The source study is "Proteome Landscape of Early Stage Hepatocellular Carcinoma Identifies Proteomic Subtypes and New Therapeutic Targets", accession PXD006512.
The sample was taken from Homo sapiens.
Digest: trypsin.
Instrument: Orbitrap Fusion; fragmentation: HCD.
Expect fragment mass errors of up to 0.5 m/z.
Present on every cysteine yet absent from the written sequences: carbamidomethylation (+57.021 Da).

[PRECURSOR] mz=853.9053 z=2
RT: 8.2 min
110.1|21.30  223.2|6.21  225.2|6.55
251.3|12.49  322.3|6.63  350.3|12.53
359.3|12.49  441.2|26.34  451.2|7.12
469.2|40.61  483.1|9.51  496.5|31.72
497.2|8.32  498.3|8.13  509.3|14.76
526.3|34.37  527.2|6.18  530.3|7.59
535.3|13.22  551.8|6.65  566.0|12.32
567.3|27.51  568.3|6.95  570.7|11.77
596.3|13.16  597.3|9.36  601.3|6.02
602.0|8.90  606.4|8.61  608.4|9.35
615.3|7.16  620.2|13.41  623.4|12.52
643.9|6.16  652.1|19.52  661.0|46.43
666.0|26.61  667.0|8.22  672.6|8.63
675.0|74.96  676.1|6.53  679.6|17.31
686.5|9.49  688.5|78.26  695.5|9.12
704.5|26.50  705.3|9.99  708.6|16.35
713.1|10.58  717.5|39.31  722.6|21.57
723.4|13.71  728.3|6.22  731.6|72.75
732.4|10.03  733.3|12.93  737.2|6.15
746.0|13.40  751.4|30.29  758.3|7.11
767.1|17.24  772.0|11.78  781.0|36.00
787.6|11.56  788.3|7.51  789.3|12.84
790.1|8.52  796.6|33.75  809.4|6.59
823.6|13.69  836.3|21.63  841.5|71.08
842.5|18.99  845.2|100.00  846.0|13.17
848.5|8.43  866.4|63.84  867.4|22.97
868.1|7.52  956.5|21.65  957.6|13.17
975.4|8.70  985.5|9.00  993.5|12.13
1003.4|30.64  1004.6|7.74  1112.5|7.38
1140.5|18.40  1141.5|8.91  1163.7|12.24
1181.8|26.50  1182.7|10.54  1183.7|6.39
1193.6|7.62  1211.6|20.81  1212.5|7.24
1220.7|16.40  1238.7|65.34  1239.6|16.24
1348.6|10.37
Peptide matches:
  DTDHGPQN(+0.98)HHAHLVK, probability 99%
PTMs: deamidation on N8; Formula: C72H107N25O24; Intensity explained: 64%; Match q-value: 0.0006; Source protein: Cytosolic 10-formyltetrahydrofolate dehydrogenase (ALDH1L1, O75891); Protein's organism: Homo sapiens; Order taken from the database: none
Matched peaks: [(110.1, "Imm-H"), (359.3, "y3"), (441.2, "a4"), (451.2, "b4-H2O"), (469.2, "b4"), (496.5, "y4"), (526.3, "b5"), (527.2, "b5 iso1"), (567.3, "y5"), (568.3, "y5 iso1"), (620.2, "y11²⁺"), (623.4, "b6"), (675.0, "b12²⁺"), (686.5, "y6-H2O"), (688.5, "y12²⁺"), (704.5, "y6"), (705.3, "y6 iso1"), (731.6, "b13²⁺"), (733.3, "b7-H2O"), (746.0, "y13²⁺"), (751.4, "b7"), (781.0, "b14²⁺"), (796.6, "y14²⁺"), (841.5, "y7"), (842.5, "y7 iso1"), (845.2, "precursor-H2O²⁺"), (866.4, "b8"), (867.4, "b8 iso1"), (956.5, "y8"), (957.6, "y8 iso1"), (975.4, "a9"), (985.5, "b9-H2O"), (1003.4, "b9"), (1004.6, "b9 iso1"), (1112.5, "a10"), (1140.5, "b10"), (1141.5, "b10 iso1"), (1181.8, "y10"), (1182.7, "y10 iso1"), (1193.6, "b11-H2O"), (1211.6, "b11"), (1212.5, "b11 iso1"), (1238.7, "y11"), (1239.6, "y11 iso1"), (1348.6, "b12")]